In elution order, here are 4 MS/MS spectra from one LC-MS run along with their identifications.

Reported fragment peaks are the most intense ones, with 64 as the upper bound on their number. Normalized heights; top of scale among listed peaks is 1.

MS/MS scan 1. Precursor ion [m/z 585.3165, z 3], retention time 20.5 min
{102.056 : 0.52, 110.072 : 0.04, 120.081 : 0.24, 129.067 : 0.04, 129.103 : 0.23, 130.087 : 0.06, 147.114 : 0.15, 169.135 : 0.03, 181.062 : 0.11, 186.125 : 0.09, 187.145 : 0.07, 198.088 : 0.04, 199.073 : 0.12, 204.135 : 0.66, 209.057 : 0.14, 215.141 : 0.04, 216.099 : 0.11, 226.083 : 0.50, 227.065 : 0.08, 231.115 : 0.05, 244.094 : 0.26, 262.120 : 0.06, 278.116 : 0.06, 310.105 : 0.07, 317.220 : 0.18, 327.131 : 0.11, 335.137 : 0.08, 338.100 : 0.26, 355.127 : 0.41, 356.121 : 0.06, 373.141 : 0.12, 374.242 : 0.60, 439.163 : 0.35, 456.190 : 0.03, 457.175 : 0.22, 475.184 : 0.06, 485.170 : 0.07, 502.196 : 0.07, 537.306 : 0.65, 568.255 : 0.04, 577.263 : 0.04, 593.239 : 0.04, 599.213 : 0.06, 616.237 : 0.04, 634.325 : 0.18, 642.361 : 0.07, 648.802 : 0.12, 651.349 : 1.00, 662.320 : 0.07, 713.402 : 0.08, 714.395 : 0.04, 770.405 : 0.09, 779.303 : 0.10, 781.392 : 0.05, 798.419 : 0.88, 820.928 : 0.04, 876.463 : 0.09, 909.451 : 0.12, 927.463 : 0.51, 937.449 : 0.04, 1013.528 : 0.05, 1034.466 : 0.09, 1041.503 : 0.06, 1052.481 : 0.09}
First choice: LTGALADVHYAPTPTAR - 0.90
Mods: none; Theoretical neutral mass: 1752.9159 Da; Backbone bonds with an ion: 6 of 16; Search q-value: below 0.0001; Residues the ladder does not order: G3-V8, P12-R17
Matched peaks:
{102.056 : 0.52 <unassigned>, 110.072 : 0.04 <imm. H>, 120.081 : 0.24 <unassigned>, 129.067 : 0.04 <unassigned>, 129.103 : 0.23 <unassigned>, 130.087 : 0.06 <unassigned>, 147.114 : 0.15 <unassigned>, 169.135 : 0.03 <unassigned>, 181.062 : 0.11 <unassigned>, 186.125 : 0.09 <unassigned>, 187.145 : 0.07 <a2>, 198.088 : 0.04 <unassigned>, 199.073 : 0.12 <unassigned>, 204.135 : 0.66 <unassigned>, 209.057 : 0.14 <unassigned>, 215.141 : 0.04 <b2>, 216.099 : 0.11 <unassigned>, 226.083 : 0.50 <unassigned>, 227.065 : 0.08 <unassigned>, 231.115 : 0.05 <unassigned>, 244.094 : 0.26 <unassigned>, 262.120 : 0.06 <unassigned>, 278.116 : 0.06 <unassigned>, 310.105 : 0.07 <unassigned>, 317.220 : 0.18 <unassigned>, 327.131 : 0.11 <unassigned>, 335.137 : 0.08 <unassigned>, 338.100 : 0.26 <unassigned>, 355.127 : 0.41 <unassigned>, 356.121 : 0.06 <unassigned>, 373.141 : 0.12 <unassigned>, 374.242 : 0.60 <unassigned>, 439.163 : 0.35 <unassigned>, 456.190 : 0.03 <unassigned>, 457.175 : 0.22 <unassigned>, 475.184 : 0.06 <unassigned>, 485.170 : 0.07 <unassigned>, 502.196 : 0.07 <unassigned>, 537.306 : 0.65 <unassigned>, 568.255 : 0.04 <unassigned>, 577.263 : 0.04 <unassigned>, 593.239 : 0.04 <unassigned>, 599.213 : 0.06 <unassigned>, 616.237 : 0.04 <unassigned>, 634.325 : 0.18 <unassigned>, 642.361 : 0.07 <y6>, 648.802 : 0.12 <unassigned>, 651.349 : 1.00 <unassigned>, 662.320 : 0.07 <unassigned>, 713.402 : 0.08 <y7>, 714.395 : 0.04 <unassigned>, 770.405 : 0.09 <y15++>, 779.303 : 0.10 <unassigned>, 781.392 : 0.05 <unassigned>, 798.419 : 0.88 <unassigned>, 820.928 : 0.04 <y16++>, 876.463 : 0.09 <y8>, 909.451 : 0.12 <unassigned>, 927.463 : 0.51 <unassigned>, 937.449 : 0.04 <unassigned>, 1013.528 : 0.05 <y9>, 1034.466 : 0.09 <unassigned>, 1041.503 : 0.06 <unassigned>, 1052.481 : 0.09 <unassigned>}
Likely interfering peptide: ENEFNYGLGK (2+), giving 147.114 y1; 204.135 y2; 244.094 b2; 317.220 y3; 373.141 b3; 374.242 y4; 537.306 y5; 651.349 y6; 798.419 y7; 927.463 y8; 1041.503 y9

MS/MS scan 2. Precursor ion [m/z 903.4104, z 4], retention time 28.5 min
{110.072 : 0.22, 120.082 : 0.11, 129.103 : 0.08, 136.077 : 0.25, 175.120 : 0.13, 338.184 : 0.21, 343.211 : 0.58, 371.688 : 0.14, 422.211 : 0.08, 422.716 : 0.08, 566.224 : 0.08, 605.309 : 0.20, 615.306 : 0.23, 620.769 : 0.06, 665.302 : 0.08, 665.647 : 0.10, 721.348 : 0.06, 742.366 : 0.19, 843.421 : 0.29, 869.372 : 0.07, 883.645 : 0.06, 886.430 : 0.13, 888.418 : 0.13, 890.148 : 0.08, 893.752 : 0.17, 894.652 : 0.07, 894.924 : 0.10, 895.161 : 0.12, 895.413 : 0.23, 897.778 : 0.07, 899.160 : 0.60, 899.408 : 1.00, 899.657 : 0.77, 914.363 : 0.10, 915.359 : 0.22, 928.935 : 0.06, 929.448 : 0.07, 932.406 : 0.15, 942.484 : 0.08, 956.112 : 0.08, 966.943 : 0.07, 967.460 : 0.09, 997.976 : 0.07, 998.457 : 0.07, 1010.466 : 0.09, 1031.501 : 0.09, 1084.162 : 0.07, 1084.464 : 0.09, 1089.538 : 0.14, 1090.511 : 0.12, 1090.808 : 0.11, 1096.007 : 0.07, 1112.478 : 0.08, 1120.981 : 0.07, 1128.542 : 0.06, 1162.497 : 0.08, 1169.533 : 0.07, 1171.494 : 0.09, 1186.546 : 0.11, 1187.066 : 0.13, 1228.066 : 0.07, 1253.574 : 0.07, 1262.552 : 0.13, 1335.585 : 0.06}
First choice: QTSEHYADPQTMIDHSSQNSTYFVTHFDPAR - 0.90
Mods: none; Theoretical neutral mass: 3609.5855 Da; Backbone bonds with an ion: 8 of 30; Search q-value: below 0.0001; Residues the ladder does not order: Q1-D8, P9-H15, S16-F23, F27-D28, P29-A30
Matched peaks:
{110.072 : 0.22 <imm. H>, 120.082 : 0.11 <imm. F>, 129.103 : 0.08 <unassigned>, 136.077 : 0.25 <imm. Y>, 175.120 : 0.13 <y1>, 338.184 : 0.21 <internal VTH>, 343.211 : 0.58 <y3>, 371.688 : 0.14 <y6++>, 422.211 : 0.08 <y7++>, 422.716 : 0.08 <y7++ isotope>, 566.224 : 0.08 <b5-NH3>, 605.309 : 0.20 <y5>, 615.306 : 0.23 <unassigned>, 620.769 : 0.06 <b11-H2O++>, 665.302 : 0.08 <unassigned>, 665.647 : 0.10 <unassigned>, 721.348 : 0.06 <unassigned>, 742.366 : 0.19 <y6>, 843.421 : 0.29 <y7>, 869.372 : 0.07 <b15-NH3++>, 883.645 : 0.06 <unassigned>, 886.430 : 0.13 <unassigned>, 888.418 : 0.13 <unassigned>, 890.148 : 0.08 <unassigned>, 893.752 : 0.17 <y23+++>, 894.652 : 0.07 <unassigned>, 894.924 : 0.10 <unassigned>, 895.161 : 0.12 <unassigned>, 895.413 : 0.23 <unassigned>, 897.778 : 0.07 <unassigned>, 899.160 : 0.60 <parent-NH3++++>, 899.408 : 1.00 <parent-NH3++++ isotope>, 899.657 : 0.77 <parent-NH3++++ 2nd isotope>, 914.363 : 0.10 <b8-H2O>, 915.359 : 0.22 <b8-NH3>, 928.935 : 0.06 <y16++>, 929.448 : 0.07 <unassigned>, 932.406 : 0.15 <unassigned>, 942.484 : 0.08 <y8>, 956.112 : 0.08 <unassigned>, 966.943 : 0.07 <unassigned>, 967.460 : 0.09 <unassigned>, 997.976 : 0.07 <unassigned>, 998.457 : 0.07 <unassigned>, 1010.466 : 0.09 <unassigned>, 1031.501 : 0.09 <unassigned>, 1084.162 : 0.07 <unassigned>, 1084.464 : 0.09 <unassigned>, 1089.538 : 0.14 <unassigned>, 1090.511 : 0.12 <unassigned>, 1090.808 : 0.11 <unassigned>, 1096.007 : 0.07 <unassigned>, 1112.478 : 0.08 <unassigned>, 1120.981 : 0.07 <unassigned>, 1128.542 : 0.06 <unassigned>, 1162.497 : 0.08 <unassigned>, 1169.533 : 0.07 <unassigned>, 1171.494 : 0.09 <b21-NH3++>, 1186.546 : 0.11 <unassigned>, 1187.066 : 0.13 <unassigned>, 1228.066 : 0.07 <unassigned>, 1253.574 : 0.07 <unassigned>, 1262.552 : 0.13 <unassigned>, 1335.585 : 0.06 <unassigned>}

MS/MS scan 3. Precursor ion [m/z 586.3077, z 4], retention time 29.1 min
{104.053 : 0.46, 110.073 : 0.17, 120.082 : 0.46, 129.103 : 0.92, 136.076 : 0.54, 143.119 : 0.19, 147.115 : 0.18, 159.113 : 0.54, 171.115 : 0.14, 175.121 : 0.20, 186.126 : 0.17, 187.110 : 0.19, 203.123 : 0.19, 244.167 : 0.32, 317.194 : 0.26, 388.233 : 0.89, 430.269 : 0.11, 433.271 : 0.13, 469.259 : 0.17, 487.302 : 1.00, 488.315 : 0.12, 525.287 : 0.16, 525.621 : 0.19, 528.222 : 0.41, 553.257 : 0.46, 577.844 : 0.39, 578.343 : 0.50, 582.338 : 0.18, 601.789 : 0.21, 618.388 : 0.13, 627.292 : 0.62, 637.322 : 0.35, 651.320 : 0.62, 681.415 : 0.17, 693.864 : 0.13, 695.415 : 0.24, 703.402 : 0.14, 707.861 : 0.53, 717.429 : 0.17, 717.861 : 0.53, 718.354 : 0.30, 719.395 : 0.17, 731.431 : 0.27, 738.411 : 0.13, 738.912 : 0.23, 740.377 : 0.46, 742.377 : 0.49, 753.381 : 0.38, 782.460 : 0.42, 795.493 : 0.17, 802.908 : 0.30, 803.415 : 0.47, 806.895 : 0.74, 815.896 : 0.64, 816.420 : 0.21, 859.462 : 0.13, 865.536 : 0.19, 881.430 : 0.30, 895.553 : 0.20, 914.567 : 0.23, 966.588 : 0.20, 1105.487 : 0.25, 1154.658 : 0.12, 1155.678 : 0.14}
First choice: SVFDMSTVASYPYVVHAVNKK - 0.90
Mods: none; Theoretical neutral mass: 2341.1777 Da; Backbone bonds with an ion: 5 of 20; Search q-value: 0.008; Residues the ladder does not order: S1-V2, F3-V8, A9-Y11, P12-V14, V15-K20
Matched peaks:
{104.053 : 0.46 <imm. M>, 110.073 : 0.17 <imm. H>, 120.082 : 0.46 <imm. F>, 129.103 : 0.92 <y1-H2O>, 136.076 : 0.54 <imm. Y>, 143.119 : 0.19 <unassigned>, 147.115 : 0.18 <y1>, 159.113 : 0.54 <a2>, 171.115 : 0.14 <unassigned>, 175.121 : 0.20 <unassigned>, 186.126 : 0.17 <unassigned>, 187.110 : 0.19 <b2>, 203.123 : 0.19 <unassigned>, 244.167 : 0.32 <unassigned>, 317.194 : 0.26 <unassigned>, 388.233 : 0.89 <unassigned>, 430.269 : 0.11 <unassigned>, 433.271 : 0.13 <unassigned>, 469.259 : 0.17 <unassigned>, 487.302 : 1.00 <unassigned>, 488.315 : 0.12 <unassigned>, 525.287 : 0.16 <unassigned>, 525.621 : 0.19 <unassigned>, 528.222 : 0.41 <unassigned>, 553.257 : 0.46 <unassigned>, 577.844 : 0.39 <y10++>, 578.343 : 0.50 <y10++ isotope>, 582.338 : 0.18 <unassigned>, 601.789 : 0.21 <unassigned>, 618.388 : 0.13 <unassigned>, 627.292 : 0.62 <unassigned>, 637.322 : 0.35 <unassigned>, 651.320 : 0.62 <unassigned>, 681.415 : 0.17 <unassigned>, 693.864 : 0.13 <unassigned>, 695.415 : 0.24 <unassigned>, 703.402 : 0.14 <unassigned>, 707.861 : 0.53 <unassigned>, 717.429 : 0.17 <unassigned>, 717.861 : 0.53 <unassigned>, 718.354 : 0.30 <unassigned>, 719.395 : 0.17 <unassigned>, 731.431 : 0.27 <unassigned>, 738.411 : 0.13 <y13++>, 738.912 : 0.23 <unassigned>, 740.377 : 0.46 <unassigned>, 742.377 : 0.49 <unassigned>, 753.381 : 0.38 <unassigned>, 782.460 : 0.42 <unassigned>, 795.493 : 0.17 <y7>, 802.908 : 0.30 <unassigned>, 803.415 : 0.47 <unassigned>, 806.895 : 0.74 <unassigned>, 815.896 : 0.64 <unassigned>, 816.420 : 0.21 <unassigned>, 859.462 : 0.13 <unassigned>, 865.536 : 0.19 <unassigned>, 881.430 : 0.30 <unassigned>, 895.553 : 0.20 <unassigned>, 914.567 : 0.23 <unassigned>, 966.588 : 0.20 <unassigned>, 1105.487 : 0.25 <unassigned>, 1154.658 : 0.12 <unassigned>, 1155.678 : 0.14 <unassigned>}
Likely interfering peptide: HGADFVLVAPNRIDYMDVSPK (4+), giving 244.167 y2; 430.269 y4; 528.222 b5; 627.292 b6; 740.377 b7

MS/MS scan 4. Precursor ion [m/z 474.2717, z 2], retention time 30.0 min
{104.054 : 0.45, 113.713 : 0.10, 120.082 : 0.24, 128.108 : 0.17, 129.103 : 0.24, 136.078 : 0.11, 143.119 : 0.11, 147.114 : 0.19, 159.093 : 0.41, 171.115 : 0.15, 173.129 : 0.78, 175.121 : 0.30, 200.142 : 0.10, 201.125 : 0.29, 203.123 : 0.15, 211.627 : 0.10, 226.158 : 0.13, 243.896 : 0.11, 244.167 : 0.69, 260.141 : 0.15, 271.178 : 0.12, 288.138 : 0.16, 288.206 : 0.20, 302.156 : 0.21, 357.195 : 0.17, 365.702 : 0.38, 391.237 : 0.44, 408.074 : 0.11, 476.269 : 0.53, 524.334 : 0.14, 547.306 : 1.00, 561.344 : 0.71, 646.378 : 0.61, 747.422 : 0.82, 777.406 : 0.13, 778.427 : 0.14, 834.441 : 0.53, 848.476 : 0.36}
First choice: VTWGIFPK - 0.99
Mods: none; Theoretical neutral mass: 946.5276 Da; Backbone bonds with an ion: 6 of 7; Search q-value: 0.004; Residues the ladder does not order: G4-I5
Matched peaks:
{104.054 : 0.45 <unassigned>, 113.713 : 0.10 <unassigned>, 120.082 : 0.24 <imm. F>, 128.108 : 0.17 <unassigned>, 129.103 : 0.24 <y1-H2O>, 136.078 : 0.11 <unassigned>, 143.119 : 0.11 <internal GI-CO>, 147.114 : 0.19 <y1>, 159.093 : 0.41 <imm. W>, 171.115 : 0.15 <internal GI>, 173.129 : 0.78 <a2>, 175.121 : 0.30 <unassigned>, 200.142 : 0.10 <unassigned>, 201.125 : 0.29 <b2>, 203.123 : 0.15 <unassigned>, 211.627 : 0.10 <unassigned>, 226.158 : 0.13 <y2-H2O>, 243.896 : 0.11 <unassigned>, 244.167 : 0.69 <y2>, 260.141 : 0.15 <internal TW-CO>, 271.178 : 0.12 <unassigned>, 288.138 : 0.16 <internal TW>, 288.206 : 0.20 <unassigned>, 302.156 : 0.21 <unassigned>, 357.195 : 0.17 <internal WGI>, 365.702 : 0.38 <y6-NH3++>, 391.237 : 0.44 <y3>, 408.074 : 0.11 <unassigned>, 476.269 : 0.53 <unassigned>, 524.334 : 0.14 <unassigned>, 547.306 : 1.00 <unassigned>, 561.344 : 0.71 <y5>, 646.378 : 0.61 <unassigned>, 747.422 : 0.82 <y6>, 777.406 : 0.13 <unassigned>, 778.427 : 0.14 <unassigned>, 834.441 : 0.53 <unassigned>, 848.476 : 0.36 <y7>}

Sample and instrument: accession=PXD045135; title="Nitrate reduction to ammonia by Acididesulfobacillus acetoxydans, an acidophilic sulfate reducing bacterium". The sample was taken from Acididesulfobacillus acetoxydans. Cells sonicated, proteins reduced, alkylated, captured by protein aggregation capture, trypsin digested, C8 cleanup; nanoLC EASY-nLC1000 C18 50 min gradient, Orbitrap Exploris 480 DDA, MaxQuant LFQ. Digestion was done with trypsin. Mass spectrometer: Orbitrap Exploris 480. Fragmentation method: HCD.